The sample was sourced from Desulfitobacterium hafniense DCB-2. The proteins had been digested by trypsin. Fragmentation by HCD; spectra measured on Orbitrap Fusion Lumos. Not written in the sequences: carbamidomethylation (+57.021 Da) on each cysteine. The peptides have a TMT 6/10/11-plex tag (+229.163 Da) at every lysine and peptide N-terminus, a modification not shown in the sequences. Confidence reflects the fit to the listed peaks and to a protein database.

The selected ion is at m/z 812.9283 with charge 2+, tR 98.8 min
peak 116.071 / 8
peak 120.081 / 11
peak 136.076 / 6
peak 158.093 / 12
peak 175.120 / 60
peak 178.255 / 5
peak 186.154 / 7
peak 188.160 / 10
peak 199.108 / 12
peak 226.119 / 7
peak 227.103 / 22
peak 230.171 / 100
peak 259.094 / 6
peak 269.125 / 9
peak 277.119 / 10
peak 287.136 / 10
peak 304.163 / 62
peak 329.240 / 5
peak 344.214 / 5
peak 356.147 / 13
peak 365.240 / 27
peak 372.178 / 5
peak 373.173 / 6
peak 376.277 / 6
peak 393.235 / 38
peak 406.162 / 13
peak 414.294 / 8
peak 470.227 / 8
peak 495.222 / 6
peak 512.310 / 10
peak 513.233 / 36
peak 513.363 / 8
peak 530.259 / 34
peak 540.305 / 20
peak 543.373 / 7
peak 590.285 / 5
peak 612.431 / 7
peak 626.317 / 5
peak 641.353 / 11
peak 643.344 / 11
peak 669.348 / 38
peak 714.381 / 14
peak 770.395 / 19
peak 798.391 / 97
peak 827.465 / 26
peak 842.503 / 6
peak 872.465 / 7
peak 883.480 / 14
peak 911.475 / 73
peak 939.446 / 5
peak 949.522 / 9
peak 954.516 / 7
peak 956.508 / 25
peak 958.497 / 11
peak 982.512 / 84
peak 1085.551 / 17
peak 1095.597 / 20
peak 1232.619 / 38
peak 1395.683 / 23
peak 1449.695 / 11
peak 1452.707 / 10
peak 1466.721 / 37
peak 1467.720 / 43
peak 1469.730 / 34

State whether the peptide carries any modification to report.
No, none to report.

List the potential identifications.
{"YFEELALPEER": "confident, 99%"}

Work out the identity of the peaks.
120.08: Imm-F
136.08: Imm-Y
158.09: y1-NH3+
175.12: y1+
199.11: internal PE-CO
227.10: internal PE
230.17: tag ion
259.09: internal EE
277.12: internal FE
287.14: y2-NH3+
304.16: y2+
356.15: internal PEE
365.24: a1+
372.18: internal EEL
393.24: b1+
406.16: internal FEE
512.31: a2+
513.23: y4-NH3+
530.26: y4+
540.31: b2+
626.32: y5-NH3+
641.35: a3+
643.34: y5+
669.35: b3+
714.38: y6+
770.40: a4+
798.39: b4+
827.47: y7+
883.48: a5+
911.48: b5+
954.52: a6+
956.51: y8+
982.51: b6+
1085.55: y9+
1095.60: b7+
1232.62: y10+